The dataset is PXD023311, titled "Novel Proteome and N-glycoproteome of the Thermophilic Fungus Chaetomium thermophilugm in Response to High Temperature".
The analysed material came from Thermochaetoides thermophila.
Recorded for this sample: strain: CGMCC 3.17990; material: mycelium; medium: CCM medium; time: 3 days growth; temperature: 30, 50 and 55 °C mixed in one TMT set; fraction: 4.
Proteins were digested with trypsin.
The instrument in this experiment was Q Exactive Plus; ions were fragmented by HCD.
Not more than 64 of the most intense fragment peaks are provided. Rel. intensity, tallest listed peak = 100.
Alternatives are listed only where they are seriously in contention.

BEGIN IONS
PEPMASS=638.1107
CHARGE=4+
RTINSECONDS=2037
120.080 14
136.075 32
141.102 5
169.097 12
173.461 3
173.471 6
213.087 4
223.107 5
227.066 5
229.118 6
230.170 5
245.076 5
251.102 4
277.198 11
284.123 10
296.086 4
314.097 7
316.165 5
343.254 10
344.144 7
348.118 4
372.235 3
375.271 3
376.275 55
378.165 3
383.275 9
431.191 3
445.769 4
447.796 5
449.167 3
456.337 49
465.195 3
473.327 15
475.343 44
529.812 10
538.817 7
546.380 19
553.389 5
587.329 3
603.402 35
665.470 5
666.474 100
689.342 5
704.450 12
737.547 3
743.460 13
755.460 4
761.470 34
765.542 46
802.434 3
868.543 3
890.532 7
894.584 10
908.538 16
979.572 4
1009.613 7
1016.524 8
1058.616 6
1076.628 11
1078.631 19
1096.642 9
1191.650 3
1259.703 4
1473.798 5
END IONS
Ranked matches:
#1 [TMT6plex]-LLPIVEDSYVDPAFGTGAVK[TMT6plex] (99%)
PTMs: a TMT 6/10/11-plex tag on the N-terminus and a TMT 6/10/11-plex tag on K20
Molecular formula: C113[13C]8H191N23[15N]2O34
Protein: Valine--tRNA ligase, mitochondrial (CTHT_0011860, G0S102)
Position in protein: 340-359
Protein's organism: Chaetomium thermophilum
Marked peaks:
imm. F: 120.080
imm. Y: 136.075
PA-CO internal: 141.102
PA internal: 169.097
DP internal: 213.087
SY-CO internal: 223.107
ED-H2O internal: 227.066
VE internal: 229.118
whole tag: 230.170
ED internal: 245.076
SY internal: 251.102
DPA internal: 284.123
PAF internal: 316.165
b1: 343.254
VED internal: 344.144
y6-H2O^2: 372.235
y1: 376.275
YVD internal: 378.165
DPAF internal: 431.191
y7-H2O^2: 445.769
b2: 456.337
DSYV internal: 465.195
y2: 475.343
y9-H2O^2: 529.812
y9^2: 538.817
y3: 546.380
b3: 553.389
y10-H2O^2: 587.329
y4: 603.402
b4: 666.474
y5: 704.450
a5: 737.547
y6-H2O: 743.460
y6: 761.470
b5: 765.542
y7-H2O: 890.532
b6: 894.584
y7: 908.538
y8: 979.572
b7: 1009.613
y9-H2O: 1058.616
y9: 1076.628
b8-H2O: 1078.631
b8: 1096.642
y10: 1191.650
b9: 1259.703
b11: 1473.798